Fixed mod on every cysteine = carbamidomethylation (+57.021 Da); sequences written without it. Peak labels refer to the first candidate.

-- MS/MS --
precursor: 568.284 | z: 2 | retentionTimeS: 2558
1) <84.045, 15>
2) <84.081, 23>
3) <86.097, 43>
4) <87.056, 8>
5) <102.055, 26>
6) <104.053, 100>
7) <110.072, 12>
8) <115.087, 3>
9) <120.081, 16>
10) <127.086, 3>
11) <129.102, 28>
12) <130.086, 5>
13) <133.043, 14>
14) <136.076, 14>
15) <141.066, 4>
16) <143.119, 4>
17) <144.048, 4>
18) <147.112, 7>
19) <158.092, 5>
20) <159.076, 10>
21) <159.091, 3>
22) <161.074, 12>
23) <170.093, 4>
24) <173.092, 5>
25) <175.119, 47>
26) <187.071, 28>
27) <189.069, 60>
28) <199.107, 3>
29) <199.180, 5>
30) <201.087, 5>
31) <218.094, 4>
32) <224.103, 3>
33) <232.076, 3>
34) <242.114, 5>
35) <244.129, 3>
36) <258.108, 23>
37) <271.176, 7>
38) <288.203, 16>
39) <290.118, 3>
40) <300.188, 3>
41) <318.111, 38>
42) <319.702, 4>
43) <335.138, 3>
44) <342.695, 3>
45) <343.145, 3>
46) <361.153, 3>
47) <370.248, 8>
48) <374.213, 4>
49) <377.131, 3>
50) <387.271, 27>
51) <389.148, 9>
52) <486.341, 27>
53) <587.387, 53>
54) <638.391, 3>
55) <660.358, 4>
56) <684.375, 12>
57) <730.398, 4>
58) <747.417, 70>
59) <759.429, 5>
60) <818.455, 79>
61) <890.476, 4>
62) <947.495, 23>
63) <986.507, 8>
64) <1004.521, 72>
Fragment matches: y1 175.119; y2 288.203; y3 387.271; y4 486.341; y5 587.387; y6 747.417; y6^2 374.213; y7 818.455; y8 947.495; y9 1004.521; b2 189.069; b3 318.111; b4 389.148; y1-NH3 158.092; y2-NH3 271.176; y3-NH3 370.248; y6-NH3 730.398; y9-H2O 986.507; a2 161.074; a3 290.118; a4 361.153; internal GE-CO 159.076; internal EA-CO 173.092; internal GE 187.071; internal EA 201.087; internal AC 232.076; internal GEA 258.108; immonium E-H2O 84.045; immonium L/I 86.097; immonium E 102.055; immonium M 104.053; immonium C(cam) 133.043
Potential peptides: {"MGEACTVVLR": "near certain, 99%"}
PTMs: only the fixed ones | Chemical formula: C46H82N14O15S2 | Monoisotopic mass: 1134.5526 Da | Explained intensity: 81% | Cleavages seen: 9 of 9 | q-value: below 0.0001 | Precursor neutral mass: 1134.553 Da

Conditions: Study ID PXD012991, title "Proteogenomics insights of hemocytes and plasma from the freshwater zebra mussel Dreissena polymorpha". The sample material stems from Dreissena polymorpha. The protein sample was treated with trypsin for digestion. Spectra from Q Exactive.